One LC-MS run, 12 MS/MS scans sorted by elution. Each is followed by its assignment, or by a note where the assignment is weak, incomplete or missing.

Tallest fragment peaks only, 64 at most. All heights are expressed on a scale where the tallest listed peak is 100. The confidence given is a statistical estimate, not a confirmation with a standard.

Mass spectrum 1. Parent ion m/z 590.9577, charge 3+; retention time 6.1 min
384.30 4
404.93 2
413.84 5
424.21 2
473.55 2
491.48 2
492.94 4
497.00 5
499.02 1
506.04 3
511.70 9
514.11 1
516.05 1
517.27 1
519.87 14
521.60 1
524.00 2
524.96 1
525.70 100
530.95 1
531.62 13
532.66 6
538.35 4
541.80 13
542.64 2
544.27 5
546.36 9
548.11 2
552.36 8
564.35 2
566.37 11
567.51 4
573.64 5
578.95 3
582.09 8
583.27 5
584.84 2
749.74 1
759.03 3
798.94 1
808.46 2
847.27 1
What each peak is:
mz,ion
413.84,y7²⁺
424.21,b5-H3PO4²⁺
Sequence: (+229.16)-RQS(+79.97)PS(+79.97)PSTRPIR [0.95]
Molecular formula: C65[13C]4H122N23[15N]O26P2; Mass error: -1.6 ppm; Share of listed intensity explained: 3%

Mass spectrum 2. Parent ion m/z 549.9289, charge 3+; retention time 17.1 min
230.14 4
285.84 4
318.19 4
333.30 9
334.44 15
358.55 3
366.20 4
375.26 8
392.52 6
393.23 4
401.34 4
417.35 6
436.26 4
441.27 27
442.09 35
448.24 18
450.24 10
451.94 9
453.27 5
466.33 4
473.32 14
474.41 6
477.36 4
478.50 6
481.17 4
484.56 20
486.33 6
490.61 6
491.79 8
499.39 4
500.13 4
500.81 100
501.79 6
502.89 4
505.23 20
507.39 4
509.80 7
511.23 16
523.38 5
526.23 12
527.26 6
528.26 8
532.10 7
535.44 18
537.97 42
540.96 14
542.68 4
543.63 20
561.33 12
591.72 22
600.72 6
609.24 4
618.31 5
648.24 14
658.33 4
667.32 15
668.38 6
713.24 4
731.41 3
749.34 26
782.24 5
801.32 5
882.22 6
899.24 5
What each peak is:
mz,ion
333.30,y3
375.26,y7²⁺
441.27,b7-H2O²⁺
448.24,y4
450.24,b7²⁺
451.94,b8-H3PO4²⁺
500.81,b8²⁺
528.26,b4-H3PO4
535.44,b9-H2O²⁺
561.33,y5
591.72,b10-H2O²⁺
648.24,y6
713.24,b5
749.34,y7
Sequence: (+229.16)-TAS(+79.97)GSSVTSLDGTR [0.45]; (+229.16)-TASGS(+79.97)SVTSLDGTR [0.30]; (+229.16)-T(+79.97)ASGSSVTSLDGTR [0.15]; (+229.16)-TASGSS(+79.97)VTSLDGTR [0.05]
Positional isomers that this scan does not fully resolve.

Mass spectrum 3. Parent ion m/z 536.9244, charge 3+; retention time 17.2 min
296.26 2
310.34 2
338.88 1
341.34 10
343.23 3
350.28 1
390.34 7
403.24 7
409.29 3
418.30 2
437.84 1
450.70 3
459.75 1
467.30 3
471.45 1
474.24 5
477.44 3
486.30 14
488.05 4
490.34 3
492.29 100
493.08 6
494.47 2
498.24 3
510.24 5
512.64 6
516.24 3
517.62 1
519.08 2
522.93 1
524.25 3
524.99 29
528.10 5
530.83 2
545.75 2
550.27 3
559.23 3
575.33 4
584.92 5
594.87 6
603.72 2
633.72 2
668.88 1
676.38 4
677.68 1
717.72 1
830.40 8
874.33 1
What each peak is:
mz,ion
403.24,y3
467.30,b7²⁺
474.24,y4
486.30,y9²⁺
575.33,y5
676.38,y6
Sequence: (+229.16)-GPSS(+79.97)PPTTTAPMR [0.85]; (+229.16)-GPS(+79.97)SPPTTTAPMR [0.05]
Positional isomers that this scan does not fully resolve.
Molecular formula: C62[13C]4H111N17[15N]O24PS; Mass error: -4.2 ppm; Share of listed intensity explained: 12%

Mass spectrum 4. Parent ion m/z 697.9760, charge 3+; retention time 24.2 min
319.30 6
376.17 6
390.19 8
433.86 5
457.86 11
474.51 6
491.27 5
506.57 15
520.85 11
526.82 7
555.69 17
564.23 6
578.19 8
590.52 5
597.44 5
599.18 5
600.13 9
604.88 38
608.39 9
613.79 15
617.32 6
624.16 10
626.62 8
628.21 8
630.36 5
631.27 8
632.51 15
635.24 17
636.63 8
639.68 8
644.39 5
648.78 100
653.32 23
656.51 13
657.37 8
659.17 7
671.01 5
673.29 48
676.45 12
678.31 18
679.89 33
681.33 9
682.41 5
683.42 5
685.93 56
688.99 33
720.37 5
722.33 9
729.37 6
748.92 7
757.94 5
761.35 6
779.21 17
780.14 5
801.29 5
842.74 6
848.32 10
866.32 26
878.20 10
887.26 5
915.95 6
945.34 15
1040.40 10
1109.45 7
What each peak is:
mz,ion
433.86,y10²⁺
491.27,y5
520.85,b6²⁺
526.82,y12²⁺
578.19,y6
608.39,y13²⁺ or b9-H3PO4²⁺
613.79,b8²⁺
617.32,y7-H2O
635.24,y7
685.93,b10²⁺
720.37,b11-H2O²⁺
722.33,y8
729.37,b11²⁺
748.92,b12-H2O²⁺
757.94,b12²⁺
761.35,y9-H2O
779.21,y9 or b5-H3PO4
801.29,b13²⁺
848.32,y10-H2O
866.32,y10
915.95,b16²⁺
1040.40,b6
1109.45,b7-H2O
Sequence: (+229.16)-GYYS(+79.97)PYSVSGSGSTAGSR [0.35]; (+229.16)-GY(+79.97)YSPYSVSGSGSTAGSR [0.30]; (+229.16)-GYY(+79.97)SPYSVSGSGSTAGSR [0.30]
Positional isomers that this scan does not fully resolve.

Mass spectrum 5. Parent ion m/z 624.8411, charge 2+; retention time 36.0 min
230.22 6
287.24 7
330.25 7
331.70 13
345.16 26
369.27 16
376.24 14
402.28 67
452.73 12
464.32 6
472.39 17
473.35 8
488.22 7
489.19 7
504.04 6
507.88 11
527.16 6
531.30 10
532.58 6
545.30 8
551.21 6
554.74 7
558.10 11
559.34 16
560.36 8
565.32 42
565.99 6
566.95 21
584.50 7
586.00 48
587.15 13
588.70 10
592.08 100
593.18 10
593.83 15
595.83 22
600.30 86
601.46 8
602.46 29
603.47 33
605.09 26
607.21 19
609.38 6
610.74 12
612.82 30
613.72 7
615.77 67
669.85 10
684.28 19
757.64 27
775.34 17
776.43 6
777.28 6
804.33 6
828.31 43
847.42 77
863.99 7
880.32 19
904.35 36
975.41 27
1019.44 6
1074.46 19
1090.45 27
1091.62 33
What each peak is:
mz,ion
287.24,b1
345.16,y3
402.28,b2
565.32,b3
615.77,p-H2O²⁺
684.28,y6
775.34,b5
776.43,b5+i
847.42,y7
904.35,b6
975.41,b7
1074.46,b8
Sequence: (+229.16)-GDYPLEAVR [0.99]
Molecular formula: C53[13C]4H90N13[15N]O17; Mass error: -2.9 ppm; Share of listed intensity explained: 31%

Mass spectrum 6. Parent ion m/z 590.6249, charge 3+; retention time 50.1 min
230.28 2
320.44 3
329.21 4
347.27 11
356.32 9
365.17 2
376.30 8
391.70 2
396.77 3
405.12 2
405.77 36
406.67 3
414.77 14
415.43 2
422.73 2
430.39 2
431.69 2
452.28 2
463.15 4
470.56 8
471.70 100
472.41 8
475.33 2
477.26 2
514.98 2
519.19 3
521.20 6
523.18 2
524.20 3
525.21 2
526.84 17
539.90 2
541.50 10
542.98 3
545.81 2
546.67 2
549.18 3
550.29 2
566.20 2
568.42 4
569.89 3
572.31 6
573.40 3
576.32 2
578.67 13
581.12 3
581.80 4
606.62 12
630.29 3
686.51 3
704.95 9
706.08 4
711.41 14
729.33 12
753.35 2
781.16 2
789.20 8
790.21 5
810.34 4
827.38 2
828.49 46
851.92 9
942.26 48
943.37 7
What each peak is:
mz,ion
405.77,b6-H2O²⁺
471.70,y7²⁺
521.20,y8²⁺
549.18,y4
711.41,b5-H2O
729.33,b5
789.20,b12-H2O²⁺
828.49,b6
942.26,y7
Sequence: (+229.16)-SLPTTVPES(+79.97)PNYR [0.98]
Molecular formula: C72[13C]4H122N18[15N]O27P; Mass error: -4.0 ppm; Share of listed intensity explained: 53%

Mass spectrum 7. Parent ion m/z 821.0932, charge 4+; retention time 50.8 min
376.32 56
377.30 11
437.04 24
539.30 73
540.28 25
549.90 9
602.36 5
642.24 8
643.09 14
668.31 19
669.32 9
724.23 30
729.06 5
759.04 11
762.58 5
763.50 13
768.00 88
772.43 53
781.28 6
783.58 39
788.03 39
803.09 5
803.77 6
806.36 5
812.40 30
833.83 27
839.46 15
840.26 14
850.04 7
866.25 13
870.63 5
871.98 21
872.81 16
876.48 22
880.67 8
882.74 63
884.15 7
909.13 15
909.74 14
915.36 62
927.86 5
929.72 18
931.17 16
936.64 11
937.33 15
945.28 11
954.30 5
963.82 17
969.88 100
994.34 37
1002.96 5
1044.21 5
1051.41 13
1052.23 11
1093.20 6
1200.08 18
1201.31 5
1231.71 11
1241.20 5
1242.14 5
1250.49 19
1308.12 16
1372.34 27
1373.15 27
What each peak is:
mz,ion
376.32,y1
377.30,y1+i
437.04,b7²⁺
539.30,y2
540.28,y2+i
549.90,b9²⁺
602.36,b4
668.31,y3
669.32,y3+i
724.23,b12²⁺
783.58,y4
871.98,b14²⁺
880.67,b15-H3PO4²⁺
929.72,b15²⁺
945.28,b16-H3PO4²⁺
969.88,b8
994.34,b16²⁺
1051.41,b17²⁺
1241.20,b20-H2O²⁺
1372.34,b22²⁺
Sequence: (+229.16)-GLMAGGRPEGQYS(+79.97)EDEDTDT(+79.97)DEYK(+229.16) [0.45]; (+229.16)-GLMAGGRPEGQYS(+79.97)EDEDT(+79.97)DTDEYK(+229.16) [0.30]; (+229.16)-GLMAGGRPEGQY(+79.97)SEDEDTDT(+79.97)DEYK(+229.16) [0.15]; (+229.16)-GLMAGGRPEGQY(+79.97)SEDEDT(+79.97)DTDEYK(+229.16) [0.10]
Positional isomers that this scan does not fully resolve.

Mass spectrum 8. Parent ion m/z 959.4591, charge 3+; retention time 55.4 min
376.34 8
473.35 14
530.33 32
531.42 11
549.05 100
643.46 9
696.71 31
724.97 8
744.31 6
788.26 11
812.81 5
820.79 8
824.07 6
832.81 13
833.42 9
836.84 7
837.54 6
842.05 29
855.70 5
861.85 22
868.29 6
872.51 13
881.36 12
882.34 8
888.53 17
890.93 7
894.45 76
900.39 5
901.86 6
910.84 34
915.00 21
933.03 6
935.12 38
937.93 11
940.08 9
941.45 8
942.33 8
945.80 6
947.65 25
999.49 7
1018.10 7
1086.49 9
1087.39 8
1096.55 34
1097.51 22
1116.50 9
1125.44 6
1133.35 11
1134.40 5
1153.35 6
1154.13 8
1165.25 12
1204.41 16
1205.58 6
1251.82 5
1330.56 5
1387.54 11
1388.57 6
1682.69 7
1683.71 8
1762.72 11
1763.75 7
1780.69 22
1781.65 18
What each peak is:
mz,ion
376.34,y1
473.35,y2
530.33,y3
531.42,y3+i
549.05,y9²⁺
643.46,y4
696.71,y12²⁺
724.97,y13²⁺
744.31,y5
788.26,y15-H3PO4²⁺
836.84,y15²⁺
842.05,b15-H3PO4²⁺
872.51,y16²⁺
999.49,y8
1018.10,b19-H3PO4²⁺
1096.55,y9
1097.51,y9+i
1116.50,b8-NH3
1133.35,b8
1134.40,b8+i
1165.25,b21-H2O²⁺
1204.41,b9
1205.58,b9+i
1330.56,b11-H3PO4
1387.54,b12-H3PO4
1388.57,b12-H3PO4+i
1682.69,b15-H3PO4
1683.71,b15-H3PO4+i
1762.72,b15-H2O
1763.75,b15-H2O+i
1780.69,b15
1781.65,b15+i
Sequence: (+229.16)-DEEQSEADAGS(+79.97)GPPTPGPTTLGPK(+229.16) [0.95]
Molecular formula: C113[13C]8H193N28[15N]2O48P; Mass error: +0.9 ppm; Share of listed intensity explained: 54%

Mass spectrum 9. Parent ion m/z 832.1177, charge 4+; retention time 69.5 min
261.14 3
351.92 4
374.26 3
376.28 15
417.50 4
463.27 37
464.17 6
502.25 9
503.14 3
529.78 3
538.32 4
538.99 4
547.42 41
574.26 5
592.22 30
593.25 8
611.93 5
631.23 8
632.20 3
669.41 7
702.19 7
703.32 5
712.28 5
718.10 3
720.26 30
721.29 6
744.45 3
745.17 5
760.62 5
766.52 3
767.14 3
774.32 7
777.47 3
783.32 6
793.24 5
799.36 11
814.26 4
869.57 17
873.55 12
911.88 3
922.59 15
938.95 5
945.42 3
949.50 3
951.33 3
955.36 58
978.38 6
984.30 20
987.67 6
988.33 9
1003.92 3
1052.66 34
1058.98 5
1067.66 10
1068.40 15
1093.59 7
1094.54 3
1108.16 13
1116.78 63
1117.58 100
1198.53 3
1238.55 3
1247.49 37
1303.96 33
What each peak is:
mz,ion
376.28,y1
463.27,y2
464.17,y2+i
547.42,y7²⁺
574.26,y3-H2O
592.22,y3
593.25,y3+i
611.93,y8²⁺
720.26,y4
721.29,y4+i
774.32,b11²⁺
873.55,b13-H3PO4²⁺
922.59,b13²⁺
988.33,b14²⁺
1003.92,b15-H3PO4²⁺
1052.66,b15²⁺
1068.40,b16-H3PO4²⁺
1093.59,y7
1094.54,y7+i
1108.16,b16-H2O²⁺
1116.78,b16²⁺ or b17-H3PO4²⁺
1247.49,b18²⁺
1303.96,b19²⁺
Sequence: (+229.16)-LPQQDHTTT(+79.97)TDS(+79.97)EMEEPYLQESK(+229.16) [0.15]; (+229.16)-LPQQDHTT(+79.97)TTDS(+79.97)EMEEPYLQESK(+229.16) [0.15]; (+229.16)-LPQQDHT(+79.97)TTTDS(+79.97)EMEEPYLQESK(+229.16) [0.10]; (+229.16)-LPQQDHTTTT(+79.97)DS(+79.97)EMEEPYLQESK(+229.16) [0.10]
Positional isomers that this scan does not fully resolve.

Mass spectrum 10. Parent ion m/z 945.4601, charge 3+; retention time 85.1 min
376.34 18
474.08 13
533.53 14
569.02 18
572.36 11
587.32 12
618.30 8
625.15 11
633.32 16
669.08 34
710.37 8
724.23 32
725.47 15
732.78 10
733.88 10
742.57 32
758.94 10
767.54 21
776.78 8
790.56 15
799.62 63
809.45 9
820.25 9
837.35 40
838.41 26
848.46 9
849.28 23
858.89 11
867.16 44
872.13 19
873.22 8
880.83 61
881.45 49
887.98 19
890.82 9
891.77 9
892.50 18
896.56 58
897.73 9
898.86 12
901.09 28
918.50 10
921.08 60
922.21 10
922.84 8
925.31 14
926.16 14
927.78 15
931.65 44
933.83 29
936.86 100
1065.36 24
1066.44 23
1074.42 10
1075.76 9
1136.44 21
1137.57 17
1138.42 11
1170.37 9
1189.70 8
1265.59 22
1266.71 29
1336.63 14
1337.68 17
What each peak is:
mz,ion
376.34,y1
572.36,y3
732.78,b11²⁺
742.57,y11²⁺
767.54,b12-H2O²⁺
799.62,y12²⁺
933.83,b15²⁺
1170.37,y8
1265.59,y9-H2O
1266.71,y9-NH3
Sequence: (+229.16)-EVATEEFNSDISLSDNTT(+79.97)PVK(+229.16) [0.70]; (+229.16)-EVATEEFNSDISLSDNT(+79.97)TPVK(+229.16) [0.15]
Positional isomers that this scan does not fully resolve.

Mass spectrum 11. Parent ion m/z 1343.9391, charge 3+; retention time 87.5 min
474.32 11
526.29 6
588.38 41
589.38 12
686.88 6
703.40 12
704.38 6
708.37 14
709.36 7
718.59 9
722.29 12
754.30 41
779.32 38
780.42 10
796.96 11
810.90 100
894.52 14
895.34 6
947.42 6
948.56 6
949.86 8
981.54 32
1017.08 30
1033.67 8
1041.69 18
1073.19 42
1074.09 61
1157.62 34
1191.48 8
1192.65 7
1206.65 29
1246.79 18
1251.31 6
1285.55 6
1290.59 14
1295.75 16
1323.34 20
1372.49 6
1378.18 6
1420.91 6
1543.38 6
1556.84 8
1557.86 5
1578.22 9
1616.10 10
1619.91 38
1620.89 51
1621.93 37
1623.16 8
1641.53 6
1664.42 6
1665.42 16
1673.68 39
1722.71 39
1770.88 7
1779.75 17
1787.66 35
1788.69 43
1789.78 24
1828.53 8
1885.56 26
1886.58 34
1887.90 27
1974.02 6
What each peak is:
mz,ion
588.38,y3
589.38,y3+i
703.40,y4
704.38,y4+i
708.37,b4
709.36,b4+i
718.59,b11²⁺
754.30,b12²⁺
779.32,b5
780.42,b5+i
810.90,b13²⁺
894.52,y14-H3PO4²⁺
947.42,y6
1073.19,b18²⁺
1157.62,y18²⁺
1191.48,y8
1192.65,y8+i
1285.55,b22-H3PO4²⁺
1290.59,b10-NH3
1619.91,b13
1641.53,y12-H2O
1664.42,b28²⁺
1787.66,y14-H3PO4
1788.69,y13
1789.78,y13+i
1885.56,y14
1886.58,y14+i
Sequence: (+229.16)-MLPHAPGVQM(+15.99)QAIPEDAIPEES(+79.97)GDEDEDDPDK(+229.16) [0.85]
Molecular formula: C161[13C]8H264N39[15N]2O66PS2; Mass error: +0.1 ppm; Share of listed intensity explained: 51%

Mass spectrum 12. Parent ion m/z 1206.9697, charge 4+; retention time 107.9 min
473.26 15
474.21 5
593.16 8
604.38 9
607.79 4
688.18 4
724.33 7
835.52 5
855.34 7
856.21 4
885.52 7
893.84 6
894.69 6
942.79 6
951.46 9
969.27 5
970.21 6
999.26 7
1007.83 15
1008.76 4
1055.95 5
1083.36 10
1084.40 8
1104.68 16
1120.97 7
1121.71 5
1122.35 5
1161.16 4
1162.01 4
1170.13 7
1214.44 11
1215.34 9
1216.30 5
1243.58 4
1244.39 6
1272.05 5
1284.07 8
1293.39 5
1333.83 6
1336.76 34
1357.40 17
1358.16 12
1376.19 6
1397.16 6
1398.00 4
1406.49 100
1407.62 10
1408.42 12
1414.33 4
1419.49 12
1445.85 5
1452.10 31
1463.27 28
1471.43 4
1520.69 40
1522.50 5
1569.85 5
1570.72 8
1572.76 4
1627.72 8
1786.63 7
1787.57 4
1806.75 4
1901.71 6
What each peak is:
mz,ion
473.26,y4
474.21,y4+i
593.16,b3
604.38,y5
724.33,b4
855.34,b5
856.21,b5+i
951.46,b6-H2O or b15²⁺
969.27,b6
1007.83,b16²⁺
1083.36,b7
1084.40,b7+i
1214.44,b8
1215.34,b8+i
1284.07,y20-H2O²⁺
1357.40,y21²⁺
1406.49,y22²⁺
1569.85,y25²⁺
1572.76,b12
1786.63,b14
1787.57,b14+i
1901.71,b15
Sequence: (+229.16)-FSEMMNNMGGDEDVDLPEVDGADDDS(+79.97)QDS(+79.97)DDEK(+229.16)MPDLE [0.90]
Molecular formula: C183[13C]8H294N44[15N]2O87P2S4; Mass error: -1.4 ppm; Share of listed intensity explained: 42%

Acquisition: Source organism: Homo sapiens. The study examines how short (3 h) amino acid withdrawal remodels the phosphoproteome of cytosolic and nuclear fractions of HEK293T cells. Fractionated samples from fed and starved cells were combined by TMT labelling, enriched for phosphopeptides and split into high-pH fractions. The proteins underwent trypsin digestion. These are CID spectra acquired on Orbitrap Fusion Lumos. Low-resolution MS/MS; allow 0.5 m/z on fragment masses.